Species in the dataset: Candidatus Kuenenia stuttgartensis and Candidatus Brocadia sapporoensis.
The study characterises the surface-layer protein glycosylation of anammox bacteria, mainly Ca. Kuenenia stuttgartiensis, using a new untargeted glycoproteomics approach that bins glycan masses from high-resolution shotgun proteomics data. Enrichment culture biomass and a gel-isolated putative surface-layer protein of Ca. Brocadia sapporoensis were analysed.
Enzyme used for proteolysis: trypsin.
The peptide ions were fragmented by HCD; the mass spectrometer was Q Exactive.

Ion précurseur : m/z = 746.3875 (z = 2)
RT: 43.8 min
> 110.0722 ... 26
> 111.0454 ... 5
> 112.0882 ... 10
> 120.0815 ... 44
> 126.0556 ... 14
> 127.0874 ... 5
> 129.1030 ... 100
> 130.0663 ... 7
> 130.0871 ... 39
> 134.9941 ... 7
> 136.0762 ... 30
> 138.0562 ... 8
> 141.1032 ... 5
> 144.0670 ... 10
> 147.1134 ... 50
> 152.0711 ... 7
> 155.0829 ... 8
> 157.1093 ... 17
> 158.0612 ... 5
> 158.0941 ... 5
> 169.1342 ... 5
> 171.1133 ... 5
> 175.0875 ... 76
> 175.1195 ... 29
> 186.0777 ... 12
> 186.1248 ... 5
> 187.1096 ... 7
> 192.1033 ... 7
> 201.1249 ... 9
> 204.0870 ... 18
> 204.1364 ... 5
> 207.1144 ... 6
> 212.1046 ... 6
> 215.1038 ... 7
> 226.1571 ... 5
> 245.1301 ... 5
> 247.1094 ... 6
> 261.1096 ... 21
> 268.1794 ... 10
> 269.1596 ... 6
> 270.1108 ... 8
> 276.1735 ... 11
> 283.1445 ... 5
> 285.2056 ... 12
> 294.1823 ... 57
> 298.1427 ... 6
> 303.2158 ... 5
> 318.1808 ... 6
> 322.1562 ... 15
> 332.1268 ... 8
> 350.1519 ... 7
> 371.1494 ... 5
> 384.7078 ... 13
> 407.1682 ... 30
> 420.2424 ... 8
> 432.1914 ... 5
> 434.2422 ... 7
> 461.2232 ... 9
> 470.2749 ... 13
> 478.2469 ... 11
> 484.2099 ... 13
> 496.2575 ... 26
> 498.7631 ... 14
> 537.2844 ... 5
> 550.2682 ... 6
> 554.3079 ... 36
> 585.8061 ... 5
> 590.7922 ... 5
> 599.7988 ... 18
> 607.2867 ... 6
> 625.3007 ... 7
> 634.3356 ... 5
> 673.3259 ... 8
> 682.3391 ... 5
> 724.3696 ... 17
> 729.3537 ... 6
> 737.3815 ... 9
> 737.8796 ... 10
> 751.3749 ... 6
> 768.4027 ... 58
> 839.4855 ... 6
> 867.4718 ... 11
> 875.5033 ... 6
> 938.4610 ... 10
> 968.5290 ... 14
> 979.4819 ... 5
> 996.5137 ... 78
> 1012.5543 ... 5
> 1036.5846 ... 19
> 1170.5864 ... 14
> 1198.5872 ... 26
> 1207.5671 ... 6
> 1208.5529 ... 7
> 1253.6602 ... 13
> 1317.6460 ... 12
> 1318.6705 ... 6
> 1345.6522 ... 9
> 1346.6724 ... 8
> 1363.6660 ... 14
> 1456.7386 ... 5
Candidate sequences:
1. RKPGDVDVEW(ox)FK [90%]
Chemical formula: C68H102N18O20; Calculated mass: 1490.7518 Da; Precursor error: +5.8 ppm; Share of listed intensity explained: 57%; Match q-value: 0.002; Precursor neutral mass: 1490.760 Da; Residues whose order the peaks leave open: R1-K2, P3-D5, V6-D7
Peaks accounted for:
  147.1134 y1 +K
  294.1823 y2 +F
  496.2575 y3 +W(ox)
  625.3007 y4 +E
  724.3696 y5 +V
  938.4610 y7 +VD
  1207.5671 y10 +PGD
  285.2056 b2 +RK
  554.3079 b5 +PGD
  768.4027 b7 +VD
  384.7078 b7++
  867.4718 b8 +V
  434.2422 b8++
  996.5137 b9 +E
  498.7631 b9++
  1198.5872 b10 +W(ox)
  599.7988 b10++
  1345.6522 b11 +F
  129.1030 y1-H2O
  130.0871 y1-NH3
  276.1735 y2-H2O
  478.2469 y3-H2O
  607.2867 y4-H2O
  461.2232 y7-NH3++
  1317.6460 y11-H2O
  268.1794 b2-NH3
  537.2844 b5-NH3
  751.3749 b7-NH3
  979.4819 b9-NH3
  590.7922 b10-H2O++
  737.3815 parent-H2O++
  737.8796 parent-NH3++
  127.0874 internal PG-CO
  155.0829 internal PG
  187.1096 internal DV-CO
  215.1038 internal DV
  226.1571 internal KP
  270.1108 internal PGD
  322.1562 internal W(ox)F-CO
  332.1268 internal EW(ox)
  350.1519 internal W(ox)F
  112.0882 immonium R-NH3
  120.0815 immonium F